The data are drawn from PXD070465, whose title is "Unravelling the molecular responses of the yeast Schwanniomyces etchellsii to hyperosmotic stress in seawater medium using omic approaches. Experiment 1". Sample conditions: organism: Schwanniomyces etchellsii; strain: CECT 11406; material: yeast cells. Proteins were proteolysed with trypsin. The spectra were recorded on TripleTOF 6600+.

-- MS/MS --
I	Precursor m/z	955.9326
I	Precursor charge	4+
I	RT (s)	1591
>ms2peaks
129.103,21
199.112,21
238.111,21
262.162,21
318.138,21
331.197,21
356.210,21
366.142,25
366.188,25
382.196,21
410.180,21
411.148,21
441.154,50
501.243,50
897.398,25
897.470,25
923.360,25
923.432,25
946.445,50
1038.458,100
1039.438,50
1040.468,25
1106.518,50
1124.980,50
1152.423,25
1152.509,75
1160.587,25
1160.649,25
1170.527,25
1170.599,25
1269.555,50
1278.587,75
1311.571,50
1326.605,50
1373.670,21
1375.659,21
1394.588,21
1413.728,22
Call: YLSHMSQVPGVEPYNHEEIEESLNPESDMFNAK
Probability: 0.60
Other contenders: something unlisted, 0.40
Observed mass: 3819.701 Da
Ion assignments:
1038.458  y9+
1152.509  y10+
1278.587  b22++
501.243  b4+
946.445  b8+
1269.555  b22-H2O++
1311.571  y22++
1326.605  b23-NH3++
1040.468  b18-H2O++
1170.527  b20++
129.103  y1-H2O+